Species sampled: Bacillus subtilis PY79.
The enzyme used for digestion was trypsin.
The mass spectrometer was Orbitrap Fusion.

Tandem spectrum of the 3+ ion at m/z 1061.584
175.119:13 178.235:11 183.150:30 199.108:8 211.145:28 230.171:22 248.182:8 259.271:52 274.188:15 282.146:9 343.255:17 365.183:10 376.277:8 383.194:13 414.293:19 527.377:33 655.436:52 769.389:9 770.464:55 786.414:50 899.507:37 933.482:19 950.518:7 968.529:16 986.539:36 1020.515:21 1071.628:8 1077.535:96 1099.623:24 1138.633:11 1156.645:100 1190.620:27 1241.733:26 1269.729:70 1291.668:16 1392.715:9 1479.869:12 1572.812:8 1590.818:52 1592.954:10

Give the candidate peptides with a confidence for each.
(tmt)-LALQN(deam)ESLGLPLLPTTTIGSFPQSAEVR, high, 99%

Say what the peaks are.
y1 at 175.12, y2 at 274.19, y7 at 786.41, y8 at 933.48, y9 at 1020.52, y10 at 1077.54, y11 at 1190.62, y12 at 1291.67, y13 at 1392.72, y15 at 1590.82, b1 at 343.26, b2 at 414.29, b3 at 527.38, b4 at 655.44, b5 at 770.46, b6 at 899.51, b7 at 986.54, b8 at 1099.62, b9 at 1156.65, b10 at 1269.73, b12 at 1479.87, b13 at 1592.95, y7-NH3 at 769.39, y15-H2O at 1572.81, b7-H2O at 968.53, b9-H2O at 1138.63, a8 at 1071.63, a10 at 1241.73, LP-CO internal at 183.15, PT internal at 199.11, LP internal at 211.15, cleaved tag at 230.17

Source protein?
5-methyltetrahydropteroyltriglutamate--homocysteine methyltransferase (metE, P80877), residues 418 to 445.

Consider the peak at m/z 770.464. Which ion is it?
m/z 770.464 is assigned as b5, that is, the first 5 residues (LALQN), charge 1+.

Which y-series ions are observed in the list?
y1, y2, y7, y8, y9, y10, y11, y12, y13 and y15.

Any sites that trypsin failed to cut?
None were missed.